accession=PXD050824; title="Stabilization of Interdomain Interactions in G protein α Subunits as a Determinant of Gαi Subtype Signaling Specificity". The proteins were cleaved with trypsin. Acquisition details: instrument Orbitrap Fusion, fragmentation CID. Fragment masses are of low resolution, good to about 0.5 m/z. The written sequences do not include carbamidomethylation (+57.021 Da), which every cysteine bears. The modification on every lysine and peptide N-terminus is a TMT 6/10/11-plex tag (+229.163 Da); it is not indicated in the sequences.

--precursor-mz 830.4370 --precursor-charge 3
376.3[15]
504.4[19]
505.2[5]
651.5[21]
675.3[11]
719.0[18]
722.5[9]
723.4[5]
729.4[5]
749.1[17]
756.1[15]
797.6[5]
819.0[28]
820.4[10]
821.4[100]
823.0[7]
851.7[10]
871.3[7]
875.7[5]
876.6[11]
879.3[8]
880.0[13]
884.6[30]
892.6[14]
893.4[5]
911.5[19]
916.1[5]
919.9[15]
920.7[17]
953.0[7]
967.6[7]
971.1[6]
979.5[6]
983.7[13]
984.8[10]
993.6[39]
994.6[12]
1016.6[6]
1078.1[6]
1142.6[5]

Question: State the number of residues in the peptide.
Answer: Number of residues: 17.

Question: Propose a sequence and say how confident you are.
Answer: SIFSLDTPEQYQEAFQK
Assignment confidence: secure, 99%
Runners-up: -

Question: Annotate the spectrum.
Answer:
b(7) or b(15)^2 993.6
b(13)^2 884.6
y(3) 651.5
y(2) 504.4
y(10)^2 749.1
b(14)^2 919.9
b(11)^2 756.1
y(1) 376.3
b(6) 892.6
y(5) 851.7
y(4) 722.5
y(6) 979.5
y(16)-H2O^2 1078.1
y(2) M+1 505.2
y(4) M+1 723.4
y(7) 1142.6
b(6) M+1 893.4